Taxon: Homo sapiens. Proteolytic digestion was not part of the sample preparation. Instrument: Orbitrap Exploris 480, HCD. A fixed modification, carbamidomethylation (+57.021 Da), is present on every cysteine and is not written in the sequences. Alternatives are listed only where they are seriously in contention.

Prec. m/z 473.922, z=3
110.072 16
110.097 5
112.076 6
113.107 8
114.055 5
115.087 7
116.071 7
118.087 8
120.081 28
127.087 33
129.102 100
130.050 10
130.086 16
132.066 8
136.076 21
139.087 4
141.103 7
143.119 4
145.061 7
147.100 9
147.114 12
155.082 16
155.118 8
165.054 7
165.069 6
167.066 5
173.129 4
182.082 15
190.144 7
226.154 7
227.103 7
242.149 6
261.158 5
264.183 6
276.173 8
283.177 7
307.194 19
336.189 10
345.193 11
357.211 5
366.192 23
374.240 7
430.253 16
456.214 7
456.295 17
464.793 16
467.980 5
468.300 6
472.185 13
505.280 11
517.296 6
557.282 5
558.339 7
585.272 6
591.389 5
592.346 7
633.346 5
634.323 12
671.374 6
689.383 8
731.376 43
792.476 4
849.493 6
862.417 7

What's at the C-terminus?
That is lysine (K).

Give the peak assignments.
147.114	y1
374.240	y3
505.280	y4
634.323	y5
731.376	y6
366.192	y6^2+
862.417	y7
633.346	y10^2+
155.082	b2
283.177	b3
558.339	b5
689.383	b6
345.193	b6^2+
129.102	y1-H2O
130.086	y1-NH3
357.211	y3-NH3
671.374	b6-H2O
336.189	b6-H2O^2+
127.087	a2
472.185	int. PEMN
585.272	int. PEMNI
120.081	Imm-F

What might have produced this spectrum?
{"GPKFKMPEMNIK": 0.99}

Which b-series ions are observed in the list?
b2, b3, b5 and b6.

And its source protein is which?
Neuroblast differentiation-associated protein AHNAK (AHNAK, Q09666), residues 803 to 814.